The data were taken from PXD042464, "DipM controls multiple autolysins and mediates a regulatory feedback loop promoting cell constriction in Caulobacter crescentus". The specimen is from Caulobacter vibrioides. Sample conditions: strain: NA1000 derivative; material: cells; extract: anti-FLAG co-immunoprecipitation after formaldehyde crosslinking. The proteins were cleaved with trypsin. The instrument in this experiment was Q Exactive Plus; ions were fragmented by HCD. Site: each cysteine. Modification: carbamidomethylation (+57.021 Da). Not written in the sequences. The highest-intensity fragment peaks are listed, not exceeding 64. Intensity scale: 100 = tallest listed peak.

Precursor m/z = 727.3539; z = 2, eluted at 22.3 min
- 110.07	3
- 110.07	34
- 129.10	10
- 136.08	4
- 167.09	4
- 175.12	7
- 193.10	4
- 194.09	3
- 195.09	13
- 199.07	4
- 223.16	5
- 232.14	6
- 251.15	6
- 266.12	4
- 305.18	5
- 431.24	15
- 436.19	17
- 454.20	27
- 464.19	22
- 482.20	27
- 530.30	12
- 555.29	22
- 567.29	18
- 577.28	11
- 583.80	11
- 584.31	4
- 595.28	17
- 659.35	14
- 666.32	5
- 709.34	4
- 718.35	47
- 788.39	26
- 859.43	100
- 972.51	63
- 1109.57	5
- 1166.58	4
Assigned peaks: 175.12 is y1 +R | 232.14 is y2 +G | 431.24 is y4 +AQ | 530.30 is y5 +V | 659.35 is y6 +E | 788.39 is y7 +E | 859.43 is y8 +A | 972.51 is y9 +L | 1109.57 is y10 +H | 555.29 is y10++ | 1166.58 is y11 +G | 583.80 is y11++ | 482.20 is b5 | 595.28 is b6 +L | 666.32 is b7 +A | 199.07 is b2-H2O | 464.19 is b5-H2O | 577.28 is b6-H2O | 454.20 is a5 | 567.29 is a6 | 718.35 is precursor-H2O++ | 167.09 is int. GH-CO | 195.09 is int. GH | 223.16 is int. HL-CO | 251.15 is int. HL | 266.12 is int. AGH | 110.07 is Imm-H
Call: ESAGHLAEEVAQGR
P(correct): 99%
Elemental formula: C59H96N20O23
Calculated mass: 1452.6957 Da
Taxon: Caulobacter vibrioides